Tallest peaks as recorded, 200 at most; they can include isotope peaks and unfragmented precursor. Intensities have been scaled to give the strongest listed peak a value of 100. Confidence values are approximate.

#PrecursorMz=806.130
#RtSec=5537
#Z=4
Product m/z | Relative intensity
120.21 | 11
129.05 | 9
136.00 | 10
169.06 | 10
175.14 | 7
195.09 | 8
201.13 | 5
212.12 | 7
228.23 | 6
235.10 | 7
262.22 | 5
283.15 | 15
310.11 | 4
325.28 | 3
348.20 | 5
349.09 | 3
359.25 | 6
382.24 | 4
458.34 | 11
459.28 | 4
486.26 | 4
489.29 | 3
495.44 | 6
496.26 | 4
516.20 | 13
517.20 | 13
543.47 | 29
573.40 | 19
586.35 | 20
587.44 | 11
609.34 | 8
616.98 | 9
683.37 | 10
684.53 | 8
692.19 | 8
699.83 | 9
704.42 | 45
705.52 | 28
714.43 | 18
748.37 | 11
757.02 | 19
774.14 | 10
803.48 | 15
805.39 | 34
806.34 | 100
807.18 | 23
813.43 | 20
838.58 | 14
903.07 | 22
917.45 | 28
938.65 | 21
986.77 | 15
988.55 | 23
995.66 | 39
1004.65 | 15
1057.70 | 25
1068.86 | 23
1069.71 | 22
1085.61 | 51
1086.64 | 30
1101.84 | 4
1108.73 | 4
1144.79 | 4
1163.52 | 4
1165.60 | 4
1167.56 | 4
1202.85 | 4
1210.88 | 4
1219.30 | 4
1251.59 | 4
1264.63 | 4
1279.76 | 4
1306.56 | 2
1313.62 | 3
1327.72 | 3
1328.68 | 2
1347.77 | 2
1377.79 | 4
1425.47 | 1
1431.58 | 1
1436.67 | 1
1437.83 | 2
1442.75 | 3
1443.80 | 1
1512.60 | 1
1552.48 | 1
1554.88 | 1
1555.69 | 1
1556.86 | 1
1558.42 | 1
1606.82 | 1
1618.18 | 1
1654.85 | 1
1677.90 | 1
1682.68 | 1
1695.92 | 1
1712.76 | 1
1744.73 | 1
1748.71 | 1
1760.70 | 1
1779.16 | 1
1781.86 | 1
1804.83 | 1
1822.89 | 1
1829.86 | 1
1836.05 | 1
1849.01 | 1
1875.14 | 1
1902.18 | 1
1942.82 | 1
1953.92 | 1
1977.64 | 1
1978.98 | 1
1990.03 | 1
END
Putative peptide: GHNC[+305.0682]PKPVLNFYEANFPANVMDVIAR
Confidence in the match: 80%
Neutral mass: 3220.491 Da
Fragment assignments: imm F (120.21), imm Y (136.00), y1 (175.14), b2 (195.09), y2-H2O (228.23), y3 (359.25), y4 (458.34), y10^2 (543.47), y5 (573.40), y11^2 (616.98), b10^2 (683.37), y6 (704.42), b11^2 (757.02), y14^2 (774.14), y7 (803.48), b12^2 (838.58), b13^2 (903.07), y8 (917.45), b14^2 (938.65), y9 (988.55), b15^2 (995.66), b16^2 (1068.86), y10 (1085.61), y10 isotope (1086.64), b17-H2O^2 (1108.73), b9 (1251.59), b10-H2O (1347.77), b11 (1512.60), b13 (1804.83)

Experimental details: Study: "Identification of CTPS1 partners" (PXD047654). This sample is of Homo sapiens origin. Peptides were produced with trypsin as the protease. Fragmentation was carried out by HCD, with Orbitrap Fusion as the instrument. Low-resolution MS/MS; allow 0.5 m/z on fragment masses.